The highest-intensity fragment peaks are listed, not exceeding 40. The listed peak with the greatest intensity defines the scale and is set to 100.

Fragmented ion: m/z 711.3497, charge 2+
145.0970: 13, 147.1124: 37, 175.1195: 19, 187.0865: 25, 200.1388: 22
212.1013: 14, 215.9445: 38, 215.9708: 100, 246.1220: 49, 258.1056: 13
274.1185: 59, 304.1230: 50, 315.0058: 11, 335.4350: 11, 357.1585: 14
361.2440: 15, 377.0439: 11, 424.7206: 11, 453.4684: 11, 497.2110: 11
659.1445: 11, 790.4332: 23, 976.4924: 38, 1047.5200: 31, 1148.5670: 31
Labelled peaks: y1 +K (147.1124), y3 +IT (361.2440), y7 (790.4332), y9 +AD (976.4924), y10 +A (1047.5200), y11 +T (1148.5670), b2 +SW (274.1185), b3-H2O (357.1585), a2 (246.1220), internal AAD (258.1056)
Assignment: SWTAADTEAQITK
How sure: moderate, 80%
Lower-ranked matches: SWTAGETEAQITK - very low, 5%
More than one peptide fits the precursor and some of the fragments.
Observed mass: 1420.685 Da

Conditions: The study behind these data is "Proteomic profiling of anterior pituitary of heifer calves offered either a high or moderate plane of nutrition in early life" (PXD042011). Biological source: Bos taurus. Recorded for this sample: material: anterior pituitary; time: 21 weeks of age. The protein sample was treated with trypsin for digestion. Spectra from Q Exactive HF, fragmentation method HCD.